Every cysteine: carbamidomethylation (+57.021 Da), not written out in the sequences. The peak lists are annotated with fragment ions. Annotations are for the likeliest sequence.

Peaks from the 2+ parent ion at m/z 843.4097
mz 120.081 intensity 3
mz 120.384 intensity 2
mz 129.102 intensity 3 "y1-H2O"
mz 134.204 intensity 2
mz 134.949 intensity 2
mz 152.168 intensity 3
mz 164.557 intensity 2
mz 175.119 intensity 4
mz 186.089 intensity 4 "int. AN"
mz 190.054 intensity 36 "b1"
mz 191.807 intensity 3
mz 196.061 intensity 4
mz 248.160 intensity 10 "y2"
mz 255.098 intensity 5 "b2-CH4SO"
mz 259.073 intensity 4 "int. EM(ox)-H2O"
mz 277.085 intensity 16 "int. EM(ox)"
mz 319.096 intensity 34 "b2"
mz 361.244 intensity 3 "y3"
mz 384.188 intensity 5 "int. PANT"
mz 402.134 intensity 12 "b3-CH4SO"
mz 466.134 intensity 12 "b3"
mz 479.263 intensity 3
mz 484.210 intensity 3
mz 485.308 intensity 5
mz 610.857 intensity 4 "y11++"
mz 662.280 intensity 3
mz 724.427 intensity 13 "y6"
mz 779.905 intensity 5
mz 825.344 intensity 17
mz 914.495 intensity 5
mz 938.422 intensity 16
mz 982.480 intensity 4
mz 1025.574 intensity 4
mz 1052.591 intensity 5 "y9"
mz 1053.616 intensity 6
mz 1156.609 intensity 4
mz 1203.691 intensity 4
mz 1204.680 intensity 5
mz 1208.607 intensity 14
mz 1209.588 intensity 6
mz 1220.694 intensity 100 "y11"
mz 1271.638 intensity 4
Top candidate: (ac)-M(ox)EM(ox)PANTIYSLITK
How sure: very strong, 99%
Monoisotopic mass: 1684.8052 Da; Explained intensity: 67%; Taxon: Trichoplusia ni; Precursor neutral mass: 1684.805 Da; Residues whose order the peaks leave open: P4-A5, N6-I8, Y9-L11, T13-K14

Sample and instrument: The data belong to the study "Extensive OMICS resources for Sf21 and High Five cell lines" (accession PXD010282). The study's record names Spodoptera frugiperda and Trichoplusia ni. Recorded for this sample: strain: High Five; material: cells; extract: tryptic peptides, high pH reversed-phase prefractionated; method: MaxQuant Andromeda peak list, HCD FTMS. Enzyme: trypsin. These are deconvoluted peaks, so an ion of higher charge, the precursor included, can appear at its 1+ m/z.